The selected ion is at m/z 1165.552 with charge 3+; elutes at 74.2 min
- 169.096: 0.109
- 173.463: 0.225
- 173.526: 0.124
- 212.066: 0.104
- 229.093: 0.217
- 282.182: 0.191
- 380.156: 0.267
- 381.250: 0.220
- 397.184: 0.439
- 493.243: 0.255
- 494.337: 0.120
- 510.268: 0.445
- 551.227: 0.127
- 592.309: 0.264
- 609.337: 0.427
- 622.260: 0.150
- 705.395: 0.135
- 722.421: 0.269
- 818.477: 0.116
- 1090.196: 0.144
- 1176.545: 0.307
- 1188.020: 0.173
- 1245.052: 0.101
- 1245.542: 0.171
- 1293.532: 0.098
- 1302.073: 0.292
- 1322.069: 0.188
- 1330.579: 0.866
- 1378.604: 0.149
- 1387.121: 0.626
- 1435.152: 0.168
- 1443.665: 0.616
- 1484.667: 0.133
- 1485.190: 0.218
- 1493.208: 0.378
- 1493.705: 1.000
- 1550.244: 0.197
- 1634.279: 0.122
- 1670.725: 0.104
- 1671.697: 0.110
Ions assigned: 169.096 internal PA; 212.066 b_2-NH3; 229.093 b_2; 282.182 internal PAI; 380.156 b_4-NH3; 381.250 internal PAIV; 397.184 b_4; 493.243 b_5-NH3; 494.337 internal PAIVI; 510.268 b_5; 551.227 y_4; 592.309 b_6-NH3; 609.337 b_6; 622.260 y_5; 705.395 b_7-NH3; 722.421 b_7; 818.477 b_8-NH3; 1176.545 y_11; 1188.020 y_21++; 1245.052 y_22++; 1302.073 y_23++; 1322.069 y_24-NH3++; 1330.579 y_24++; 1378.604 y_25-NH3++; 1387.121 y_25++; 1435.152 y_26-NH3++; 1443.665 y_26++; 1493.208 y_27++; 1493.705 y_27++ M+1; 1670.725 y_15
Ranked matches:
#1 NNPAIVIIGNNGQIQYDHQNDGANQALASC[Carboxymethyl]QR [strong, 90%]
Chemical formula: C144H228N48O52S | Theoretical neutral mass: 3493.6393 Da | Intensity explained: 85% | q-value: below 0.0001 | Species: Sus scrofa | Neutral mass: 3493.634 Da | Order taken from the database: P3-A4, G12-D17, H18-D21, G22-L27, S29-R32

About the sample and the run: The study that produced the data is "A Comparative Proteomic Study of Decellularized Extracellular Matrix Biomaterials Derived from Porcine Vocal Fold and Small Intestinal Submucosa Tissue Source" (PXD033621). Sample species: Sus scrofa. Digest: trypsin. Analysis was carried out on Orbitrap Fusion.